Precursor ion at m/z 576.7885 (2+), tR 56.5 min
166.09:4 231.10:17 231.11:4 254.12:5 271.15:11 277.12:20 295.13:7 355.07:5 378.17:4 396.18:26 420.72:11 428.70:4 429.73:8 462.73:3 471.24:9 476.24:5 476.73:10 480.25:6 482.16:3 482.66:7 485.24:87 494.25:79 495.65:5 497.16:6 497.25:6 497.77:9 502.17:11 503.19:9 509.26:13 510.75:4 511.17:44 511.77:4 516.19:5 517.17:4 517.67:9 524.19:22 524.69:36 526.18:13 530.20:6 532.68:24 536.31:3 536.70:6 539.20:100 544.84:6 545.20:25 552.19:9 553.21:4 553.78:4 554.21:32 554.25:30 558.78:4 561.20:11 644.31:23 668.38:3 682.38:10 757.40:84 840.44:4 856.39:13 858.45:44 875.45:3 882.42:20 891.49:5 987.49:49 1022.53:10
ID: NRPEFITEF
Confidence: 0.99
Modifications: none
Molecular formula: C53H77N13O16
Error: +1.1 ppm
Bonds covered: 6 of 8
Protein's organism: Homo sapiens
Stretches of unproven order: N1-R2, P3-E4
Annotation:
166.09 4 y(1)
231.10 17 internal TE
231.11 4 unassigned
254.12 5 b(2)-NH3
271.15 11 b(2)
277.12 20 y(2)-H2O
295.13 7 y(2)
355.07 5 unassigned
378.17 4 y(3)-H2O
396.18 26 y(3)
420.72 11 b(7)-H2O^2+
428.70 4 unassigned
429.73 8 b(7)^2+
462.73 3 unassigned
471.24 9 unassigned
476.24 5 unassigned
476.73 10 unassigned
480.25 6 unassigned
482.16 3 unassigned
482.66 7 unassigned
485.24 87 b(8)-H2O^2+
494.25 79 b(8)^2+
495.65 5 unassigned
497.16 6 unassigned
497.25 6 b(4)
497.77 9 unassigned
502.17 11 unassigned
503.19 9 unassigned
509.26 13 y(4)
510.75 4 unassigned
511.17 44 unassigned
511.77 4 unassigned
516.19 5 unassigned
517.17 4 unassigned
517.67 9 unassigned
524.19 22 unassigned
524.69 36 unassigned
526.18 13 unassigned
530.20 6 unassigned
532.68 24 unassigned
536.31 3 unassigned
536.70 6 unassigned
539.20 100 unassigned
544.84 6 unassigned
545.20 25 unassigned
552.19 9 unassigned
553.21 4 unassigned
553.78 4 unassigned
554.21 32 unassigned
554.25 30 unassigned
558.78 4 unassigned
561.20 11 unassigned
644.31 23 b(5)
668.38 3 unassigned
682.38 10 unassigned
757.40 84 b(6)
840.44 4 b(7)-H2O
856.39 13 unassigned
858.45 44 b(7)
875.45 3 unassigned
882.42 20 y(7)
891.49 5 unassigned
987.49 49 b(8)
1022.53 10 unassigned

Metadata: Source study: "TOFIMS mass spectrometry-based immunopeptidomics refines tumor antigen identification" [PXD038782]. organism=Homo sapiens. Sample details: extract: HLA ligand immunoaffinity purification; method: Orbitrap Fusion Lumos DDA. Protease digestion: not performed. The data were collected using CID fragmentation.